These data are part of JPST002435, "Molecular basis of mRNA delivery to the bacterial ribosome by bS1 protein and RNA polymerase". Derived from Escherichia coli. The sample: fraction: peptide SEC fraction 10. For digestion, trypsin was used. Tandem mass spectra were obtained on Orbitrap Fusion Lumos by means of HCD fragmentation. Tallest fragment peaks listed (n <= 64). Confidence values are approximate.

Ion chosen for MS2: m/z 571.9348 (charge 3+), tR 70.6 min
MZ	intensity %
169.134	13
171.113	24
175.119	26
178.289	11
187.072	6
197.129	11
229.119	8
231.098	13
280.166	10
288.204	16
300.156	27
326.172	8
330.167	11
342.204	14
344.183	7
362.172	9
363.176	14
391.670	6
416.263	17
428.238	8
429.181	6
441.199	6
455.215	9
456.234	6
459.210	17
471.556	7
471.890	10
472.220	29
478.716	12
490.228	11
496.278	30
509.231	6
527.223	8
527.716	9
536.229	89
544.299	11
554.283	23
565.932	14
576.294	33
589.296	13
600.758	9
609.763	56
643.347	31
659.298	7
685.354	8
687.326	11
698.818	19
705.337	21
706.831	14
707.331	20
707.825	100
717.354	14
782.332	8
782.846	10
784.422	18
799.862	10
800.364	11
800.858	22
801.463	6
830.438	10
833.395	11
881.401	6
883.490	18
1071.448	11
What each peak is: 175.12 y1, 288.20 y2, 416.26 y3, 576.29 y4, 705.34 y5, 833.40 y6, 1071.45 y8, 536.23 y8^2+, 609.76 y9^2+, 659.30 y10^2+, 707.83 y11^2+, 472.22 y11^3+, 800.86 y13^2+, 171.11 b2, 300.16 b3, 496.28 b5, 643.35 b6, 782.33 b7, 881.40 b8, 687.33 y5-18, 527.22 y8-18^2+, 527.72 y8-17^2+, 600.76 y9-18^2+, 698.82 y11-18^2+, 565.93 precursor-18^3+, 169.13 int. PV-28, 187.07 int. GE, 197.13 int. PV, 326.17 int. EPV
Rank 1: LGEPVFDVQEC(cam)QIR with an aluminium ion in place of three protons (+23.958 Da) (unlocalised)
Assignment confidence: probable, 90%